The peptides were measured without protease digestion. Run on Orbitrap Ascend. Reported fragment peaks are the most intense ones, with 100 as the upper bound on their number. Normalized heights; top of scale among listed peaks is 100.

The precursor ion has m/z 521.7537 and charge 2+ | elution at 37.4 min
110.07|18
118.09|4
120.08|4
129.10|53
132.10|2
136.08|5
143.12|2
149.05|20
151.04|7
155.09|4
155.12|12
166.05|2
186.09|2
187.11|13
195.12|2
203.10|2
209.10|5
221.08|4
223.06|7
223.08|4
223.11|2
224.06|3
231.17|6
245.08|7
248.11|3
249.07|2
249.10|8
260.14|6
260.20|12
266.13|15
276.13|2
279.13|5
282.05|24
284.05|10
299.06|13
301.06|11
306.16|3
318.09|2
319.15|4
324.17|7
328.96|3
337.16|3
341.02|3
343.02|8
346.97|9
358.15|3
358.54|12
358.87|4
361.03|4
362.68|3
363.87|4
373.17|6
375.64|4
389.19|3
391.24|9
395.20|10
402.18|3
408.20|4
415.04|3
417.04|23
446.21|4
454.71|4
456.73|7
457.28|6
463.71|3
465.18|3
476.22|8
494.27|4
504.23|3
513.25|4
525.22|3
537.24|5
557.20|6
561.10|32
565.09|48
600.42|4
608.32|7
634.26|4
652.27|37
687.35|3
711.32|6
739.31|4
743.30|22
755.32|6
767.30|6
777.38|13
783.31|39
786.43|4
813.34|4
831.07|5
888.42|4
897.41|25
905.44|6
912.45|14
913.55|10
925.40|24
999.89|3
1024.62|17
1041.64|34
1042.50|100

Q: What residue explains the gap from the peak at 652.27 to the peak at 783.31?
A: For a gap of 131.04, the match is methionine (M), with residue mass 131.04.

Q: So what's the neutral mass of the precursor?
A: The m/z less the proton mass (1.00728), all multiplied by 2, is 1041.493 Da.

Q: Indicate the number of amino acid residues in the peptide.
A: It has 9 residues.

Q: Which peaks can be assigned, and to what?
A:
132.10,y1 +L
260.20,y2 +K
391.24,y3 +M
777.38,y7
905.44,y8 +Q
266.13,b2 +HQ
337.16,b3 +A
408.20,b4 +A
537.24,b5 +E
652.27,b6 +D
783.31,b7 +M
888.42,y8-NH3
248.11,b2-H2O
249.10,b2-NH3
319.15,b3-H2O
634.26,b6-H2O
755.32,a7
1042.50,p
110.07,imm H

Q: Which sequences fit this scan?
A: HQAAEDMKL
Confidence: 99%

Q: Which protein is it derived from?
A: Fatty acid desaturase 3 (FADS3, Q9Y5Q0), residues 119 to 127.

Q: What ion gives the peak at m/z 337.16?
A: Ion b3 is the peak at m/z 337.16: the first 3 residues (HQA), charge 1+.

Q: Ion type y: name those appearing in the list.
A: y1, y2, y3, y7 and y8.